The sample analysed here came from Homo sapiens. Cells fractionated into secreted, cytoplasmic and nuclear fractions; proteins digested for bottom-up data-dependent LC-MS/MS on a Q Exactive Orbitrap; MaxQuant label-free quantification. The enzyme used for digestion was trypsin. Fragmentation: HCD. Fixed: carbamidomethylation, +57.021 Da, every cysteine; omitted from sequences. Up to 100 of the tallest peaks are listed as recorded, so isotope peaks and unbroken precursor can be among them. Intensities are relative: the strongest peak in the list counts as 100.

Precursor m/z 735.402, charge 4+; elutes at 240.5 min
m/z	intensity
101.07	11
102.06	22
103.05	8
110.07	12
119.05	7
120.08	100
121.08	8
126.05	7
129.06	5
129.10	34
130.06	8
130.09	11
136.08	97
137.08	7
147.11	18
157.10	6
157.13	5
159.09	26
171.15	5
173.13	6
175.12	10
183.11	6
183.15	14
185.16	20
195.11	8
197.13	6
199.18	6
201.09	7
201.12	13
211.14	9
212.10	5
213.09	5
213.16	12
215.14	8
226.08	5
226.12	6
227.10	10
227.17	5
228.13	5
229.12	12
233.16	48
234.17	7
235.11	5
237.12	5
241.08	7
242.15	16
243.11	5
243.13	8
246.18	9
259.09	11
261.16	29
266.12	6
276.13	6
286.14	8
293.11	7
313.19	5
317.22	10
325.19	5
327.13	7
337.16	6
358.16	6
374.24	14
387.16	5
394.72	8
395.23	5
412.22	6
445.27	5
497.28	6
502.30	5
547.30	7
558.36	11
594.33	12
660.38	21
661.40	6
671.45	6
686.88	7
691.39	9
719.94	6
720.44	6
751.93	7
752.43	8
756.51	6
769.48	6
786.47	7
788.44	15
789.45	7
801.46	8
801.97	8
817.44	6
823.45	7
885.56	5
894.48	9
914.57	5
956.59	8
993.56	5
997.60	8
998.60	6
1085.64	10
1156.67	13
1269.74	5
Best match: FILVENTYEEVVLQTVM(+15.99)KDILQAVK
Est. probability: 99%
Next best: nothing close
Modified residues: oxidation on M17
Elemental formula: C134H220N30O41S
Calculated monoisotopic mass: 2937.5773 Da
Matched intensity: 49%
Bond coverage: 13 of 24
Species: Homo sapiens
Assignments:
101.07	imm(Q)
102.06	imm(E)
120.08	imm(F)
121.08	imm(F) M+1
129.10	y1-H2O
130.09	y1-NH3
136.08	imm(Y)
137.08	imm(Y) M+1
147.11	y1
233.16	a2
234.17	a2 M+1
246.18	y2
261.16	b2
313.19	internal-LQA
317.22	y3
358.16	internal-EEV
374.24	b3
445.27	y4
558.36	y5
671.45	y6
686.88	y12-NH3^2
719.94	y13-CH4SO^2
720.44	y13-CH4SO^2 M+1
751.93	y13^2
752.43	y13^2 M+1
786.47	y7
789.45	a7
801.46	y14^2
801.97	y14^2 M+1
817.44	b7
914.57	y8
997.60	y9-CH4SO